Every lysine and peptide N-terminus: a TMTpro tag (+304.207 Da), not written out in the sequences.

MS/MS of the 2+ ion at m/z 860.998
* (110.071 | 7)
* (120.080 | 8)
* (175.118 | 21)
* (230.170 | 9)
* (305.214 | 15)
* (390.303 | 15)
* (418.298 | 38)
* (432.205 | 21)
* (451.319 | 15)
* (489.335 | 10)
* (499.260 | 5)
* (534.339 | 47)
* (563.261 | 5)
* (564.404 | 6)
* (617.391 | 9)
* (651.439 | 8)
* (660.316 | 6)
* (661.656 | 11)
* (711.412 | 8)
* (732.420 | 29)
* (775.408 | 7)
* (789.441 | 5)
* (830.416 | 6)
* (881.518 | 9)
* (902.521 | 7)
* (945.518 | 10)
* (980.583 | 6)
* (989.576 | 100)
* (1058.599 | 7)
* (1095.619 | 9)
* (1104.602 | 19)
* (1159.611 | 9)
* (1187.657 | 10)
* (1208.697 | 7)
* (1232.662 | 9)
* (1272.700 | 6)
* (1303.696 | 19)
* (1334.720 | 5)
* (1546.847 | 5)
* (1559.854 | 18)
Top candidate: IAQN[Deamidated]GILGDFIVR [0.99]
Mods: deamidation on N4 | Formula: C72[13C]7H130N18[15N]2O22 | Calculated mass: 1719.9844 Da | Cleavages seen: 9 of 12 | Order taken from the database: L7-D9, I11-V12
Fragment matches:
* (110.071 | 7) [none]
* (120.080 | 8) [immonium F]
* (175.118 | 21) [y1]
* (230.170 | 9) [none]
* (305.214 | 15) [cleaved tag]
* (390.303 | 15) [a1]
* (418.298 | 38) [b1]
* (432.205 | 21) [none]
* (451.319 | 15) [none]
* (489.335 | 10) [b2]
* (499.260 | 5) [none]
* (534.339 | 47) [y4]
* (563.261 | 5) [none]
* (564.404 | 6) [none]
* (617.391 | 9) [b3]
* (651.439 | 8) [none]
* (660.316 | 6) [none]
* (661.656 | 11) [none]
* (711.412 | 8) [none]
* (732.420 | 29) [b4]
* (775.408 | 7) [none]
* (789.441 | 5) [b5]
* (830.416 | 6) [none]
* (881.518 | 9) [none]
* (902.521 | 7) [b6]
* (945.518 | 10) [none]
* (980.583 | 6) [none]
* (989.576 | 100) [y9]
* (1058.599 | 7) [none]
* (1095.619 | 9) [none]
* (1104.602 | 19) [y10]
* (1159.611 | 9) [none]
* (1187.657 | 10) [b9]
* (1208.697 | 7) [none]
* (1232.662 | 9) [y11]
* (1272.700 | 6) [none]
* (1303.696 | 19) [y12]
* (1334.720 | 5) [b10]
* (1546.847 | 5) [none]
* (1559.854 | 18) [none]

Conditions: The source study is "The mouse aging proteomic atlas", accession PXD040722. Sample organism: Mus musculus. Conditions of this sample: strain: C57BL/6J; genotype: wild type; mixed in run: ages 6, 15, 24 and 30 months. The proteins were cleaved with trypsin. The instrument in this experiment was Orbitrap Fusion Lumos.